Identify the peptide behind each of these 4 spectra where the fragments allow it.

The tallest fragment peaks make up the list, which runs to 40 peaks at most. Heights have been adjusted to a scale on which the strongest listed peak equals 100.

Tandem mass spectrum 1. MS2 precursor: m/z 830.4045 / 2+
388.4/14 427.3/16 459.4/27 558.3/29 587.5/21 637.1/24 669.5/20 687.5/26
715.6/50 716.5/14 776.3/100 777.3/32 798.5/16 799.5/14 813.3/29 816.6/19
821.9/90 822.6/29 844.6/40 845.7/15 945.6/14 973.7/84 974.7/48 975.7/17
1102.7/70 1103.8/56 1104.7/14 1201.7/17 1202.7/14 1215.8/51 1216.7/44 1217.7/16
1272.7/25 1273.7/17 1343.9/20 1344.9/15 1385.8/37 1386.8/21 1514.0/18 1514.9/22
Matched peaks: 388.4 -> y(3) | 459.4 -> y(4) | 587.5 -> y(5) | 715.6 -> y(6) | 844.6 -> y(7) | 973.7 -> y(8) | 1102.7 -> y(9) | 1215.8 -> y(10) | 1343.9 -> y(11) | 558.3 -> b(4) | 687.5 -> b(5) | 816.6 -> b(6) | 945.6 -> b(7) | 1201.7 -> b(9) | 1272.7 -> b(10) | 637.1 -> b(10)(2+) | 1385.8 -> b(11) | 427.3 -> b(3)-18 | 669.5 -> b(5)-18 | 798.5 -> b(6)-18 | 821.9 -> precursor-18(2+) | 716.5 -> y(6) iso1 | 845.7 -> y(7) iso1 | 974.7 -> y(8) iso1 | 1103.8 -> y(9) iso1 | 1202.7 -> b(9) iso1 | 1216.7 -> y(10) iso1 | 1273.7 -> b(10) iso1 | 1344.9 -> y(11) iso1 | 1386.8 -> b(11) iso1
Plausible peptides:
1. [Formyl]-C[Carbamidomethyl]KQLEEEQQALQK (0.60)
2. C[Carbamidomethyl]K[Formyl]QLEEEQQALQK (0.30)
Positional isomers that this scan does not fully resolve.

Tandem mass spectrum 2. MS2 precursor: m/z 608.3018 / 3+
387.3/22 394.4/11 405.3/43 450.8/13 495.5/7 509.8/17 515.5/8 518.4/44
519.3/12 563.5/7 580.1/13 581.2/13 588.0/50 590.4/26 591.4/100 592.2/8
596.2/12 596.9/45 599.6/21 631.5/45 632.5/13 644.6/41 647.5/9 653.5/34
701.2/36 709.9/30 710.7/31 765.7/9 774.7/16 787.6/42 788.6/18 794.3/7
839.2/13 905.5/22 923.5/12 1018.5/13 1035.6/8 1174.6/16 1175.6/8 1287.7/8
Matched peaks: 405.3 -> y(3) | 518.4 -> y(4) | 631.5 -> y(5) | 787.6 -> y(6) | 394.4 -> y(6)(2+) | 450.8 -> y(7)(2+) | 515.5 -> y(8)(2+) | 580.1 -> y(9)(2+) | 1287.7 -> y(10) | 644.6 -> y(10)(2+) | 794.3 -> b(6) | 923.5 -> b(7) | 596.9 -> b(9)(2+) | 653.5 -> b(10)(2+) | 709.9 -> b(11)(2+) | 774.7 -> b(12)(2+) | 839.2 -> b(13)(2+) | 905.5 -> b(7)-18 | 1018.5 -> b(8)-18 | 509.8 -> b(8)-18(2+) | 1174.6 -> b(9)-18 | 588.0 -> b(9)-18(2+) | 701.2 -> b(11)-18(2+) | 765.7 -> b(12)-18(2+) | 387.3 -> y(3)-18 or y(9)(3+) | 519.3 -> y(4) iso1 | 632.5 -> y(5) iso1 | 788.6 -> y(6) iso1
Plausible peptides:
1. EDKYEEEIK[Formyl]LLEEK (0.90)

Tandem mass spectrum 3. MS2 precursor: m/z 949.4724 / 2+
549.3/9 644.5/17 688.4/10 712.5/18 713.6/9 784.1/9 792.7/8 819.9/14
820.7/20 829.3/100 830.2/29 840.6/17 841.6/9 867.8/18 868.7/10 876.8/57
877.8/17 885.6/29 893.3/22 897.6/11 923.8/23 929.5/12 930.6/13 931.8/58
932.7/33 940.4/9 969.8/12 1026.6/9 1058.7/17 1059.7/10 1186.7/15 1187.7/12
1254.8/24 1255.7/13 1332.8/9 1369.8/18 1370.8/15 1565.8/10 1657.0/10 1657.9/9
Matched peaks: 549.3 -> y(5) | 712.5 -> y(6) | 840.6 -> y(7) | 969.8 -> y(8) | 1254.8 -> y(10) | 1369.8 -> y(11) | 1657.0 -> y(14) | 829.3 -> y(14)(2+) | 893.3 -> y(15)(2+) | 644.5 -> b(6) | 929.5 -> b(8) | 1058.7 -> b(9) | 1186.7 -> b(10) | 1565.8 -> b(13) | 876.8 -> b(15)(2+) | 1332.8 -> b(11)-17 | 940.4 -> precursor-18(2+) | 713.6 -> y(6) iso1 | 841.6 -> y(7) iso1 | 1059.7 -> b(9) iso1 | 1187.7 -> b(10) iso1 | 1255.7 -> y(10) iso1 | 1370.8 -> y(11) iso1 | 1657.9 -> y(14) iso1
Plausible peptides:
1. LKGTEDE[Carbamidomethyl]VEKYSESVK (0.80)
2. LKGTEDEVE[Carbamidomethyl]KYSESVK (0.05)
Positional isomers that this scan does not fully resolve.

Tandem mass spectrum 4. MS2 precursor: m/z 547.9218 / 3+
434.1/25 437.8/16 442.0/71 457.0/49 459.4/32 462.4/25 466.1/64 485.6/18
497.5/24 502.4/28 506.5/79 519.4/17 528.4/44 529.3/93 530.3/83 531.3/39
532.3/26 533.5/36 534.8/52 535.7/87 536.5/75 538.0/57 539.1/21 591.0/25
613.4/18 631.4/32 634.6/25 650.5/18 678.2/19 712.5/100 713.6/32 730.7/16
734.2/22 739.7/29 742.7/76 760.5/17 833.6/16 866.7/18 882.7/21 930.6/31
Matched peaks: 462.4 -> y(4) | 712.5 -> y(6) | 882.7 -> y(7) | 442.0 -> y(7)(2+) | 506.5 -> y(8)(2+) | 678.2 -> y(11)(2+) | 742.7 -> y(12)(2+) | 529.3 -> y(13)(3+) | 631.4 -> b(6) | 760.5 -> b(7) | 930.6 -> b(8) | 466.1 -> b(8)(2+) | 591.0 -> b(10)(2+) | 497.5 -> y(8)-18(2+) | 613.4 -> b(6)-18 | 713.6 -> y(6) iso1
Plausible peptides:
1. GTEDEVEK[Acetyl]YSESVK (0.90)

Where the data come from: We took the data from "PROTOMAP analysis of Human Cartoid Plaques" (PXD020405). The sample derives from Homo sapiens. Digestion: trypsin. Precursor fragmentation: CID. MS2 resolution: low (0.5 m/z tolerance).